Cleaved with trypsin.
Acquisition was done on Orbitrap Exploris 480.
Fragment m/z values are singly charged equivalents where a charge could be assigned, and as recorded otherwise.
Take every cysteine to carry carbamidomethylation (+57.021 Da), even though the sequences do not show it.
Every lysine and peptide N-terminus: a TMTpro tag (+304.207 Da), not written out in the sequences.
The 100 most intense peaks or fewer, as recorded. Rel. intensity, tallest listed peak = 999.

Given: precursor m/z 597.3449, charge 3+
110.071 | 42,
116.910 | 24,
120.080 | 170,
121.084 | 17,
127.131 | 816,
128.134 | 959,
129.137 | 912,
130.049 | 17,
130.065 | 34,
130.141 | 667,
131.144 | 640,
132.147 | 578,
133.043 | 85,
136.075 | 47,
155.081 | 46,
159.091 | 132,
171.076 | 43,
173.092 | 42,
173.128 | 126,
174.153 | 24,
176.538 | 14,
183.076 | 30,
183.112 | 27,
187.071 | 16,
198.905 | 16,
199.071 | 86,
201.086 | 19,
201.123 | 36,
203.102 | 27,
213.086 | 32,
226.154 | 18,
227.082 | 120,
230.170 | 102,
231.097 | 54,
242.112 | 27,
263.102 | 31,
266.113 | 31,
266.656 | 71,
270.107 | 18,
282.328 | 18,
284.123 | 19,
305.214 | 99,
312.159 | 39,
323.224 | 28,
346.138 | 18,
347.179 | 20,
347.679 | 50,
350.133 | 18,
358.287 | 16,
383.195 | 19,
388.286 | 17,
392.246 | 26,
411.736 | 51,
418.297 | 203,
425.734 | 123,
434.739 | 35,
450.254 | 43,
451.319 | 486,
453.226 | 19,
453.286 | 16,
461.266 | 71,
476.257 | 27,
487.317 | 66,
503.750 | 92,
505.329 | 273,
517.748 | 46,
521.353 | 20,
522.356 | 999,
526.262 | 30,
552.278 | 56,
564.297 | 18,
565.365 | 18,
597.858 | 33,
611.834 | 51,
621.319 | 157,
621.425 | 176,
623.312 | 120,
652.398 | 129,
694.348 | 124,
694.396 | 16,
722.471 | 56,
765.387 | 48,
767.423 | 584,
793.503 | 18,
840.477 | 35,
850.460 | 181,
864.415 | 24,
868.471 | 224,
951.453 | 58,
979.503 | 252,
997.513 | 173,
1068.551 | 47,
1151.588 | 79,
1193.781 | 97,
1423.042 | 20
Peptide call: LSFDTEATVAK (prob. 0.99)
Modifications: only the fixed ones
Chemical formula: C68[13C]14H134N14[15N]4O25
Matched intensity: 78%
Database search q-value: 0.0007
Neutral mass: 1789.013 Da
Assigned peaks:
mz,ion
522.356,y2
128.134,tag reporter
129.137,tag reporter
127.131,tag reporter
130.141,tag reporter
131.144,tag reporter
767.423,b4
132.147,tag reporter
451.319,y1
505.329,b2
979.503,b6-H2O
868.471,b5
418.297,b1
850.460,b5-H2O
621.425,y3
997.513,b6
120.080,Imm-F
652.398,b3
173.128,internal-TV-CO
305.214,tag ion
1151.588,b8-H2O
487.317,b2-H2O
722.471,y4
231.097,internal-TE
1068.551,b7
155.081,internal-AT-H2O
173.092,internal-AT
201.123,internal-TV
840.477,a5
213.086,internal-TE-H2O
263.102,internal-FD
183.076,internal-EA-H2O
183.112,internal-TV-H2O
203.102,internal-TE-CO
201.086,internal-EA
793.503,y5
350.133,internal-SFD
121.084,Imm-F iso1